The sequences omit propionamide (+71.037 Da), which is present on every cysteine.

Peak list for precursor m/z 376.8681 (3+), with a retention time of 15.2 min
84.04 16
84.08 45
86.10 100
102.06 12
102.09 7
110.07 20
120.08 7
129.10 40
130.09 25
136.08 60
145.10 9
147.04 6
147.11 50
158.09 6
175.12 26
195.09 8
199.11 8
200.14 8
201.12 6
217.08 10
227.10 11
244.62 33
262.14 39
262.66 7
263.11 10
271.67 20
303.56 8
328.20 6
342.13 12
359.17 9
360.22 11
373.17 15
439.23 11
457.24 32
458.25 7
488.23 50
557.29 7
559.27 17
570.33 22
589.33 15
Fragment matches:
Imm-E-H2O	84.04
Imm-K-NH3	84.08
Imm-L/I	86.10
Imm-E	102.06
y1-H2O	129.10
y1-NH3	130.09
y1	147.11
int(PE-CO)	199.11
b2	200.14
int(PE)	227.10
y4++	244.62
y2	262.14
b3	328.20
int(PED)	342.13
y3-H2O	373.17
b4-H2O	439.23
b4	457.24
y4	488.23
y5	559.27
b5	570.33
Top hit: KAQEIAPEDK, 0.99
Calculated monoisotopic mass: 1127.5823 Da
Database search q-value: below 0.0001
Source protein: Peptidyl-prolyl cis-trans isomerase D (PPID, P26882)
Location: 332-341
Species: Bos taurus
Precursor neutral mass: 1127.582 Da

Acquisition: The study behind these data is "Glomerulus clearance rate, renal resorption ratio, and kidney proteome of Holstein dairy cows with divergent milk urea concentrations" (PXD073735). Sample from Bos taurus. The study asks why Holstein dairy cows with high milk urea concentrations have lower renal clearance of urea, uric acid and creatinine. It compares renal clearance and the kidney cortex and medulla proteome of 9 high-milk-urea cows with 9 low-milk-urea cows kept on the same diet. Sample conditions: strain: German Holstein; material: kidney cortex and medulla; medium: total mixed ration, 15% crude protein. Protease: trypsin. These spectra were measured on Q Exactive HF.